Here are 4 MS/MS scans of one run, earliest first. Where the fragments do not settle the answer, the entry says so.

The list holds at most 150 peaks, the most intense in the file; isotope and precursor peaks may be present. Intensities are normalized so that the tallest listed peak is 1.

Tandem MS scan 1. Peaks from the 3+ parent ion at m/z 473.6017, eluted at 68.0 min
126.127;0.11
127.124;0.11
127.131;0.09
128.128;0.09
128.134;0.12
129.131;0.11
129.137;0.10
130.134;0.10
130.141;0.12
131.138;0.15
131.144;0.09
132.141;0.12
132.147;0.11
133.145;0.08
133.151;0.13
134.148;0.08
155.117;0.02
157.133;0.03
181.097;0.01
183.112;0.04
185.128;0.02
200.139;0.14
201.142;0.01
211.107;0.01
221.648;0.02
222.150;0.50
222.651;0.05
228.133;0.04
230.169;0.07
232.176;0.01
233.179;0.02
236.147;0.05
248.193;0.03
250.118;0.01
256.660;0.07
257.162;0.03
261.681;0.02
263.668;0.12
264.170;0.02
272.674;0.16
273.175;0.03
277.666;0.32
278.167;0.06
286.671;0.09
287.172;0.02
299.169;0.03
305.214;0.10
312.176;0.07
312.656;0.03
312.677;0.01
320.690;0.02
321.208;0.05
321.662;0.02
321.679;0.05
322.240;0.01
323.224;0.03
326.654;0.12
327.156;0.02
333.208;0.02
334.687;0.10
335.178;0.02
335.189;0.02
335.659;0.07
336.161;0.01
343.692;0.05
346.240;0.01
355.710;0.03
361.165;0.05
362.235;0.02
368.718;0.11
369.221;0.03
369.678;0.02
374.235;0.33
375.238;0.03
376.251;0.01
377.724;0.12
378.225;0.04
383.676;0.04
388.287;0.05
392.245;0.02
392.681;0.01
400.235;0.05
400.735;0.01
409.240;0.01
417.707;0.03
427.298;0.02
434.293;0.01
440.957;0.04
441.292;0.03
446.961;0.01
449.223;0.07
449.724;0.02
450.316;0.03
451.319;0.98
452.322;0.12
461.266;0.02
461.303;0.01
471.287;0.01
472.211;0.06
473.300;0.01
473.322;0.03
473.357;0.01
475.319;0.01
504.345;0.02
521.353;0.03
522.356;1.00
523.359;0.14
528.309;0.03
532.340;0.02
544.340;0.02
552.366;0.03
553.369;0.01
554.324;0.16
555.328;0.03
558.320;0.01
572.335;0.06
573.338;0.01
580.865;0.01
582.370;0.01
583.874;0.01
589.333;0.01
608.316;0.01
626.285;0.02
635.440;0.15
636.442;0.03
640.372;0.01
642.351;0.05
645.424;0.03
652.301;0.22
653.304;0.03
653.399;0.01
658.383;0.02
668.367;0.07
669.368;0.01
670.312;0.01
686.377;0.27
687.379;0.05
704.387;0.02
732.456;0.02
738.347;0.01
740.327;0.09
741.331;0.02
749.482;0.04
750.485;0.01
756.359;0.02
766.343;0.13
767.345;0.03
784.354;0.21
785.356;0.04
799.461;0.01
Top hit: [+304.2071]-S[+79.9663]PTNLAK[+304.2071], secure, 99%
Molecular formula: C47[13C]14H106N11[15N]4O20P
Precursor mass error: +0.4 ppm
Stretches of unproven order: S1-T3
Ion assignments: 522.356 y2 | 451.319 y1 | 686.377 b4-H3PO4 | 652.301 b3-H2O | 784.354 b4 | 635.440 y3 | 131.138 reporter ion | 523.359 y2 13C | 200.139 int(NL-CO) | 766.343 b4-H2O | 133.151 reporter ion | 132.141 reporter ion | 452.322 y1 13C | 128.134 reporter ion | 130.141 reporter ion | 132.147 reporter ion | 129.131 reporter ion | 127.124 reporter ion | 126.127 reporter ion | 129.137 reporter ion | 305.214 cleaved tag | 130.134 reporter ion | 127.131 reporter ion | 128.128 reporter ion | 131.144 reporter ion | 133.145 reporter ion | 134.148 reporter ion | 572.335 b3-H3PO4 | 687.379 b4-H3PO4 13C | 785.356 b4 13C | 228.133 int(NL) | 749.482 y4 | 157.133 int(LA-CO) | 299.169 int(NLA) | 636.442 y3 13C | 653.304 b3-H2O 13C | 767.345 b4-H2O 13C | 732.456 y4-NH3 | 185.128 int(LA) | 756.359 a4 | 261.681 y2++ | 504.345 y2-H2O | 471.287 b2-H3PO4 | 434.293 y1-NH3 | 799.461 b5-H3PO4 | 201.142 int(NL-CO) 13C | 750.485 y4 13C | 573.338 b3-H3PO4 13C | 670.312 b3

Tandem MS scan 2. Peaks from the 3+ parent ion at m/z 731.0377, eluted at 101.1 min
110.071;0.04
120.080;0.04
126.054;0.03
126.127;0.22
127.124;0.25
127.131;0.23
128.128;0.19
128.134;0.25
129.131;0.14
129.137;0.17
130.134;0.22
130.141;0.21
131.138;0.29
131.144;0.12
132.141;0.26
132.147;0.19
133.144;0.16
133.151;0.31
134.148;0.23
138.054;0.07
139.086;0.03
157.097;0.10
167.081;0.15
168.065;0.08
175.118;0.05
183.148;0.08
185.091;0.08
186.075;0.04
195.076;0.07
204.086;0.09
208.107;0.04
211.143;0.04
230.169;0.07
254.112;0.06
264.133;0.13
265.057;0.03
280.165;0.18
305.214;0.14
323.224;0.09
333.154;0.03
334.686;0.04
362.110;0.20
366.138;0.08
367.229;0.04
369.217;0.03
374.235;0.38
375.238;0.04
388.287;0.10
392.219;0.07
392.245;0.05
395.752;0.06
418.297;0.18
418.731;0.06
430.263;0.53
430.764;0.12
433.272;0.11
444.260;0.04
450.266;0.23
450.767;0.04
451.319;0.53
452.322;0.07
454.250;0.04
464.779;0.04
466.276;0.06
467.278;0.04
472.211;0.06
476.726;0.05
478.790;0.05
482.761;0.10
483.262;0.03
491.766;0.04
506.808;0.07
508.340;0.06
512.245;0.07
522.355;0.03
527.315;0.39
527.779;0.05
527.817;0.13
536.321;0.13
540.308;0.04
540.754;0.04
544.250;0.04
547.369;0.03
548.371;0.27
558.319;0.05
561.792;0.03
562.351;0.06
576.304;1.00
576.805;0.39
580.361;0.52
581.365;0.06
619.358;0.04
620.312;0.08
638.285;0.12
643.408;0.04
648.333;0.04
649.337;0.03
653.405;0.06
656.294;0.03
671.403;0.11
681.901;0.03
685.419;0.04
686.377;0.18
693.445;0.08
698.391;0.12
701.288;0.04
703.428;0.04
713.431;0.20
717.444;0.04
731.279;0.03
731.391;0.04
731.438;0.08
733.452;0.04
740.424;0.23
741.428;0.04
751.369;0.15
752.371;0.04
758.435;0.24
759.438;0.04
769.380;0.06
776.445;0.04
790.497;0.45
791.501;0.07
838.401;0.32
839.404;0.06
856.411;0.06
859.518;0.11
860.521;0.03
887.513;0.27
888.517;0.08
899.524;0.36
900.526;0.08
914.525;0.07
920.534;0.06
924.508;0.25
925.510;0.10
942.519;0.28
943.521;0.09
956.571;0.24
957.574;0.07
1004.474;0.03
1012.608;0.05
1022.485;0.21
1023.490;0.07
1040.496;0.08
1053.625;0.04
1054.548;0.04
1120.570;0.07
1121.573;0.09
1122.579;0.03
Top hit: [+304.2071]-S[+79.9663]PSLSPSPPS[+79.9663]PIEK[+304.2071], favoured, 70%; or [+304.2071]-S[+79.9663]PSLSPSPPS[+79.9663]PLEK[+304.2071], outside chance, 25%
Ion assignments for the first candidate: 576.304 y7++ | 430.263 y5-H3PO4++ | 451.319 y1 | 580.361 y2 | 790.497 y4 | 527.315 y7-H3PO4++ | 576.805 y7++ 13C | 838.401 b5-H2O | 133.151 reporter ion | 131.138 reporter ion | 942.519 b7-H3PO4 | 132.141 reporter ion | 127.124 reporter ion | 128.134 reporter ion | 956.571 y6-H3PO4 | 758.435 b5-H3PO4 | 134.148 reporter ion | 127.131 reporter ion | 126.127 reporter ion | 130.134 reporter ion | 130.141 reporter ion | 1022.485 b7-H2O | 362.110 int(PPS[+79.9663]) | 128.128 reporter ion | 132.147 reporter ion | 129.137 reporter ion | 133.144 reporter ion | 751.369 b4-H2O | 167.081 int(PS-H2O) | 129.131 reporter ion | 305.214 cleaved tag | 527.817 y7-H3PO4++ 13C | 430.764 y5-H3PO4++ 13C | 638.285 b3-H2O | 131.144 reporter ion | 671.403 b4-H3PO4 | 859.518 y5-H3PO4 | 157.097 int(PS-CO) | 943.521 b7-H3PO4 13C | 693.445 y3 | 1040.496 b7 | 183.148 int(PI-CO) | 185.091 int(PS) | 1023.490 b7-H2O 13C | 791.501 y4 13C | 957.574 y6-H3PO4 13C | 452.322 y1 13C | 769.380 b4 | 856.411 b5 | 839.404 b5-H2O 13C | 395.752 y4++ | 562.351 y2-H2O | 581.365 y2 13C | 472.211 b1 | 558.319 b3-H3PO4 | 478.790 y6-H3PO4++ | 527.779 y6++ | 211.143 int(PI) | 1054.548 y6 | 619.358 y9-H3PO4++ | 701.288 int(PPS[+79.9663]PIE) | 759.438 b5-H3PO4 13C | 1053.625 y7-H3PO4 | 752.371 b4-H2O 13C | 860.521 y5-H3PO4 13C | 265.057 int(PS[+79.9663]) | 656.294 b3

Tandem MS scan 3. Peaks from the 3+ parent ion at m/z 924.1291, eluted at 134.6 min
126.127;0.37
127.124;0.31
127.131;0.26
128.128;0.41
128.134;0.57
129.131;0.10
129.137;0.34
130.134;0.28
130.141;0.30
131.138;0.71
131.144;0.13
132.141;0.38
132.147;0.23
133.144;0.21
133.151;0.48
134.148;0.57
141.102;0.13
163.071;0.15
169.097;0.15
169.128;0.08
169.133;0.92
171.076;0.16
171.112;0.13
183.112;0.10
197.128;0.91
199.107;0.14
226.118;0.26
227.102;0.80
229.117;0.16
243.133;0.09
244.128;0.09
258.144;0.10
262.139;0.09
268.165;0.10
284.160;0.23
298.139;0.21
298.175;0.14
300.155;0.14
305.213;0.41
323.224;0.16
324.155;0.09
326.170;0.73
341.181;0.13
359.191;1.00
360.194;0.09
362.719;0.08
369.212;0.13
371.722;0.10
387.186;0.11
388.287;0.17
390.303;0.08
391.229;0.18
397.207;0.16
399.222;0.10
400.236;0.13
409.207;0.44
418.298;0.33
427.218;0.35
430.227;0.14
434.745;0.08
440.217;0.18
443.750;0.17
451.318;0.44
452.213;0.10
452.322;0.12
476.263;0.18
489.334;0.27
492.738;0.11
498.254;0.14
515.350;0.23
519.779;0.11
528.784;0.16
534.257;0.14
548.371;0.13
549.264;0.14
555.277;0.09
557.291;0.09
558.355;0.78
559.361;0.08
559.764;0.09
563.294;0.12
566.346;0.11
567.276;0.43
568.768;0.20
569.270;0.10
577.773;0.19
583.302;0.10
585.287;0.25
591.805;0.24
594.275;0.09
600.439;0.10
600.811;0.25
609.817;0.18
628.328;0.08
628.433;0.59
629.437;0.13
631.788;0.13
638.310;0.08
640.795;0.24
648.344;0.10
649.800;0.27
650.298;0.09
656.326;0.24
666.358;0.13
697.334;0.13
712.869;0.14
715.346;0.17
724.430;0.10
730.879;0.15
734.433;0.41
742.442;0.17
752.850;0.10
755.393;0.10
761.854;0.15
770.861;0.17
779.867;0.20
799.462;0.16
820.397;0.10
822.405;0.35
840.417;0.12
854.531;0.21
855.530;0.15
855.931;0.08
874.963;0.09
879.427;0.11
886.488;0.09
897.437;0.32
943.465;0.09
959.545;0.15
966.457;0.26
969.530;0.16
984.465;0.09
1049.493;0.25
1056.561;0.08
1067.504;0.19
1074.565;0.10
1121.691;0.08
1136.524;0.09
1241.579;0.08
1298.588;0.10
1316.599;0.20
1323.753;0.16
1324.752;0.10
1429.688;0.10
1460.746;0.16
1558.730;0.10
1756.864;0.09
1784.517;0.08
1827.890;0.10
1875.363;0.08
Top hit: [+304.2071]-LAS[+79.9663]PSGSTSSGLEVVAPEVTSAPVSG, secure, 99%
Molecular formula: C109[13C]7H194N27[15N]2O46P
Precursor mass error: +0.3 ppm
Termini: one end was not made by the enzyme
Stretches of unproven order: P4-S5, T8-G11, P17-S21, S25-G26
Ion assignments: 359.191 y4 | 558.355 b3-H3PO4 | 326.170 int(PEV) | 131.138 reporter ion | 128.134 reporter ion | 134.148 reporter ion | 133.151 reporter ion | 128.128 reporter ion | 305.213 cleaved tag | 132.141 reporter ion | 126.127 reporter ion | 822.405 b5-H2O | 427.218 int(PEVT) | 129.137 reporter ion | 418.298 b1 | 897.437 b6 | 127.124 reporter ion | 130.141 reporter ion | 130.134 reporter ion | 489.334 b2 | 127.131 reporter ion | 966.457 b7-H2O | 585.287 int(PEVTSA) | 656.326 b3 | 284.160 int(PVS) | 132.147 reporter ion | 298.139 int(APE) | 133.144 reporter ion | 1316.599 b11 | 1067.504 b8-H2O | 742.442 b5-H3PO4 | 397.207 int(VAPE) | 1460.746 b13-H3PO4 | 799.462 b6-H3PO4 | 163.071 y2 | 430.227 y5 | 300.155 int(GLE) | 341.181 y4-H2O | 131.144 reporter ion | 840.417 b5 | 387.186 int(SGLE) | 879.427 b6-H2O | 258.144 int(SGL) | 268.165 int(VAP) | 1298.588 b11-H2O | 1827.890 b16 | 129.131 reporter ion | 1074.565 b9-H3PO4 | 399.222 int(GLEV) | 1429.688 b12 | 1558.730 b13 | 262.139 y3 | 244.128 y3-H2O | 984.465 b7 | 886.488 b7-H3PO4 | 1756.864 b15 | 943.465 y10 | 360.194 y4 13C | 559.361 b3-H3PO4 13C | 1241.579 b10-H2O | 390.303 a1

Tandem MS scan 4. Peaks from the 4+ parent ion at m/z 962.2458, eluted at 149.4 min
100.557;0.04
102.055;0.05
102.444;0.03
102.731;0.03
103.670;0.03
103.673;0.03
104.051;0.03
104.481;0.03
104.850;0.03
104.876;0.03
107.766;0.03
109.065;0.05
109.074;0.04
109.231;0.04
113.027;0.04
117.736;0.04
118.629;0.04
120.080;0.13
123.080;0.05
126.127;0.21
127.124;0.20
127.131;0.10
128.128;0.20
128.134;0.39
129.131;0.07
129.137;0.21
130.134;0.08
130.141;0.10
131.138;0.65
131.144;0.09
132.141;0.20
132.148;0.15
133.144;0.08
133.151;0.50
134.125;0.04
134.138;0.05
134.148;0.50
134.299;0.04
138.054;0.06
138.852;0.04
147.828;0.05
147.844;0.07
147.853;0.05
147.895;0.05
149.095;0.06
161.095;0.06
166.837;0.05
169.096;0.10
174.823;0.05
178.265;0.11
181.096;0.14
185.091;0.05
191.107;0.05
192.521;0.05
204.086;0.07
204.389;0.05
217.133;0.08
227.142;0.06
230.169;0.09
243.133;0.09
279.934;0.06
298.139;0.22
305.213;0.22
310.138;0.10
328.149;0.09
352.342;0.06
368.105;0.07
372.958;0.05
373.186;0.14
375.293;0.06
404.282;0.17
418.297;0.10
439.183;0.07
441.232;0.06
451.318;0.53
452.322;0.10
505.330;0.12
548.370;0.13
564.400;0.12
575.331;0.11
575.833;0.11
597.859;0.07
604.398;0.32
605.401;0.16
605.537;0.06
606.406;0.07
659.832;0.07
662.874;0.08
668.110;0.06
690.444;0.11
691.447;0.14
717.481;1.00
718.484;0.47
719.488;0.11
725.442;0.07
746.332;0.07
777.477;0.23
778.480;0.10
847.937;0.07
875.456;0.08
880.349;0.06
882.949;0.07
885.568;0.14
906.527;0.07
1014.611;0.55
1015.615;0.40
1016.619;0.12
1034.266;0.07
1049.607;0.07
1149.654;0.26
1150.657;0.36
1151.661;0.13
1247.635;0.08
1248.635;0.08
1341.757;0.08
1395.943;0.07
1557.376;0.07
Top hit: [+304.2071]-VTVLPAEPTEIEASQADIETEAPFQSGS[+79.9663]LK[+304.2071], favoured, 75%; or [+304.2071]-VTVLPAEPTEIEASQADIETEAPFQS[+79.9663]GSLK[+304.2071], outside chance, 15%
Ion assignments for the first candidate: 717.481 b4 | 131.138 reporter ion | 1014.611 b7 | 451.318 y1 | 134.148 reporter ion | 133.151 reporter ion | 718.484 b4 13C | 1015.615 b7 13C | 128.134 reporter ion | 1150.657 y8-H3PO4 13C | 604.398 b3 | 1149.654 y8-H3PO4 | 777.477 y5-H3PO4 | 305.213 cleaved tag | 298.139 int(PAE) | 129.137 reporter ion | 126.127 reporter ion | 128.128 reporter ion | 127.124 reporter ion | 132.141 reporter ion | 404.282 b1 | 605.401 b3 13C | 132.148 reporter ion | 885.568 b6 | 373.186 int(PFQ) | 120.080 immonium F | 1151.661 y8-H3PO4 13C2 | 505.330 b2 | 1016.619 b7 13C2 | 564.400 y2 | 575.833 y8-H3PO4++ 13C | 690.444 y4-H3PO4 | 575.331 y8-H3PO4++ | 719.488 b4 13C2 | 778.480 y5-H3PO4 13C | 310.138 int(EPT-H2O) | 452.322 y1 13C | 169.096 int(PA) | 130.141 reporter ion | 127.131 reporter ion | 243.133 int(EI) | 328.149 int(EPT) | 131.144 reporter ion | 133.144 reporter ion | 1248.635 y8 13C | 1247.635 y8 | 1341.757 b10 | 875.456 y5 | 130.134 reporter ion | 659.832 y9++ | 129.131 reporter ion | 606.406 b3 13C2 | 441.232 int(PTEI) | 102.055 immonium E

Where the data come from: Conditions of this sample: fraction: 1. The protease used was trypsin. These are HCD spectra.